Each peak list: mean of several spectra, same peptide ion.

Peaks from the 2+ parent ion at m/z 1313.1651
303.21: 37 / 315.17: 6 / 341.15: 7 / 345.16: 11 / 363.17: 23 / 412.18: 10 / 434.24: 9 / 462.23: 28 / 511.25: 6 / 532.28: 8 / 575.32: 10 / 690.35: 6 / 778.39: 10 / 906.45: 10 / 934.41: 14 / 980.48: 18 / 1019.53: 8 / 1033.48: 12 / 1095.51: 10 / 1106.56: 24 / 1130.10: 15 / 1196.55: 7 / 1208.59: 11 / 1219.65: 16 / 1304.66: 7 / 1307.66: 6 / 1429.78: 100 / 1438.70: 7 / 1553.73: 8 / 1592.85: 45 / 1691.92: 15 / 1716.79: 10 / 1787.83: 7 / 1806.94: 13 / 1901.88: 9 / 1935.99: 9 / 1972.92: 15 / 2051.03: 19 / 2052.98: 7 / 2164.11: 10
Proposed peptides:
1. FSQVIDEDVYPILSLQSC(cam)LDKR: confident
Modifications: carbamidomethylation on C18
Elemental formula: C116H185N29O38S
Calculated monoisotopic mass: 2624.3156 Da
Protein: Argininosuccinate lyase (argH, P11447)
Residues: 413-434
Protein's organism: Escherichia coli
Fragment annotation:
y2: 303.21
internal-SQV: 315.17
b3-H2O: 345.16
b3: 363.17
a4: 434.24
b4: 462.23
b5: 575.32
b6: 690.35
y6: 778.39
y7: 906.45
b8: 934.41
y8: 1019.53
b9: 1033.48
y9: 1106.56
b10: 1196.55
y10: 1219.65
precursor-NH3(2+): 1304.66
y12: 1429.78
y13: 1592.85
y14: 1691.92
y15: 1806.94
y16: 1935.99
y17: 2051.03
y18: 2164.11

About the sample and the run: The sample comes from Escherichia coli. Fragmentation by HCD.